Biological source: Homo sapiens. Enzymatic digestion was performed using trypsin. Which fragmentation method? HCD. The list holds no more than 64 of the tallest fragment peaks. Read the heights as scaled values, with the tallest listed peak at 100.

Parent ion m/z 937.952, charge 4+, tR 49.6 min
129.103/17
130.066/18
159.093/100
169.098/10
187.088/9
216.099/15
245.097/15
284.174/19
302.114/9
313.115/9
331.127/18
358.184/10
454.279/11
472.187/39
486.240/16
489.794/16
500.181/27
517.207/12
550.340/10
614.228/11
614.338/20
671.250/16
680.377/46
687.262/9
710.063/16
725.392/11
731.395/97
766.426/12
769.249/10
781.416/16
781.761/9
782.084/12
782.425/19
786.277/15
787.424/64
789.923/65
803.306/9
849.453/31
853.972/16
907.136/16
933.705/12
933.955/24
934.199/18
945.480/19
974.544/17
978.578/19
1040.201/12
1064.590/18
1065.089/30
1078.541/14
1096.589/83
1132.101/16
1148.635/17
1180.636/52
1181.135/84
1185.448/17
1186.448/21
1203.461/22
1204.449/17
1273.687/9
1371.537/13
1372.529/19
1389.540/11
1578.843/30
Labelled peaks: 284.174 y2+ +HK, 454.279 y4+ +GI, 680.377 y6+ +PE, 978.578 y9+ +GLK, 489.794 y9++, 1578.843 y14+, 789.923 y14++, 853.972 y15++ +K, 974.544 y17++ +LQ, 1096.589 y19++ +PM[Oxidation], 731.395 y19+++, 1132.101 y20++ +A, 1180.636 y21++ +P, 787.424 y21+++, 849.453 y22+++ +W, 216.099 b2+ +QS, 331.127 b3+ +D, 517.207 b4+ +W, 803.306 b7+ +NGD, 1203.461 b11+, 1389.540 b12+ +W, 129.103 y1-H2O+, 781.416 y14-NH3++, 1064.590 y19-CH4SO++, 1148.635 y21-CH4SO++, 313.115 b3-H2O+, 500.181 b4-NH3+, 614.228 b5-NH3+, 671.250 b6-NH3+, 786.277 b7-NH3+, 1185.448 b11-H2O+, 1186.448 b11-NH3+, 1371.537 b12-H2O+, 1372.529 b12-NH3+, 933.705 p-NH3++++, 169.098 int(PA), 245.097 int(PM[Oxidation]), 302.114 int(DW), 358.184 int(PM[Oxidation]L), 486.240 int(PM[Oxidation]LQ), 614.338 int(PM[Oxidation]LQK), 159.093 immonium W, 933.955 p-NH3++++ iso1, 934.199 p-NH3++++ iso2, 1065.089 y19-CH4SO++ iso1, 1181.135 y21++ iso1
Call: QSDWNGDLDGDWPAPM[Oxidation]LQKPPYQDGLKPEGIHK
Estimated probability: 0.99
Mods: oxidation on M16
Molecular formula: C167H246N44O53S
Share of listed intensity explained: 83%
Cleavages seen: 15 of 32
Protein match: Calreticulin-3 (CALR3, Q96L12)
Protein's organism: Homo sapiens
Neutral mass: 3747.779 Da
Residues the ladder does not order: Q1-S2, N5-D7, L8-D11, P15-M16, L17-Q18, P20-D24, G25-K27, P28-E29, G30-I31, H32-K33